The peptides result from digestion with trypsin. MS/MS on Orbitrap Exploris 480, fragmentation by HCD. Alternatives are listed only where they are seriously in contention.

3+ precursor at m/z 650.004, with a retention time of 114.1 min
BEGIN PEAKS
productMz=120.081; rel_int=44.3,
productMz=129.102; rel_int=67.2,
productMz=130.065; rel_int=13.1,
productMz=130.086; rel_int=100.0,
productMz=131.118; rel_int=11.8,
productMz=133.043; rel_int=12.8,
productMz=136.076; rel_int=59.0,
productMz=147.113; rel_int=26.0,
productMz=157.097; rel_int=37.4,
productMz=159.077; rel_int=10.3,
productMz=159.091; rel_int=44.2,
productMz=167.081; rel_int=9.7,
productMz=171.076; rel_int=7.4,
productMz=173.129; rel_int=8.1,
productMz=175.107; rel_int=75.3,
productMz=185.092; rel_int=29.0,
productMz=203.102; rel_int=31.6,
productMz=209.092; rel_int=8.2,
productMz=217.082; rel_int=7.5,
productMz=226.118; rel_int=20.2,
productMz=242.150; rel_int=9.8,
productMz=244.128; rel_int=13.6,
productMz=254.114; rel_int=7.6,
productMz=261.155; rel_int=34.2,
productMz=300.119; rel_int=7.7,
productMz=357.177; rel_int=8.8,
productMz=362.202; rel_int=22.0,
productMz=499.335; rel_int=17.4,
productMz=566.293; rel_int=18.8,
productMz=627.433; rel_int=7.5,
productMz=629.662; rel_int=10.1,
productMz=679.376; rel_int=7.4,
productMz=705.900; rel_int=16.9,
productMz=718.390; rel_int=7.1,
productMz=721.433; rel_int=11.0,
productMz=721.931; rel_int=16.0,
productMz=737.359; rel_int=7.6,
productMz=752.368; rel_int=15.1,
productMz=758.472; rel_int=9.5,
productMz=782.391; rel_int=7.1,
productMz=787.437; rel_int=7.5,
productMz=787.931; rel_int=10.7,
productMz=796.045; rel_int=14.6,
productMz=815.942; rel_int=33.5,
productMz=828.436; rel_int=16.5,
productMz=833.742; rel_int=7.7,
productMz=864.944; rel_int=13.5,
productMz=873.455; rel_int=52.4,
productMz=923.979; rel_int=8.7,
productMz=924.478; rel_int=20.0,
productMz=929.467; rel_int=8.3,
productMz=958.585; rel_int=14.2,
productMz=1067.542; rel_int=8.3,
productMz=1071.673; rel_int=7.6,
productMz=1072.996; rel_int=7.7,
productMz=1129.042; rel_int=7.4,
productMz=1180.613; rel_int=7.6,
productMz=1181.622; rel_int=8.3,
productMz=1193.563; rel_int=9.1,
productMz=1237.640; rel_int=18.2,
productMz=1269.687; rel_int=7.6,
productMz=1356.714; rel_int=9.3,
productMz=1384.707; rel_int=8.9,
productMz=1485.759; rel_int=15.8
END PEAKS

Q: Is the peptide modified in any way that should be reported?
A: No.

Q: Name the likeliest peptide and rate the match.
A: TTDGYLLRVFCIGFTNK (99%)

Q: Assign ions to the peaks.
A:
* 120.08 = immonium F
* 129.10 = y1-H2O
* 130.09 = y1-NH3
* 136.08 = immonium Y
* 147.11 = y1
* 175.11 = a2
* 185.09 = b2-H2O
* 203.10 = b2
* 217.08 = internal TD
* 244.13 = y2-NH3
* 261.16 = y2
* 300.12 = b3-H2O
* 362.20 = y3
* 566.29 = y5
* 679.38 = y6
* 705.90 = y12(2+)
* 782.39 = y7
* 787.44 = y13(2+)
* 815.94 = y14(2+)
* 864.94 = y15-NH3(2+)
* 873.46 = y15(2+)
* 923.98 = y16(2+)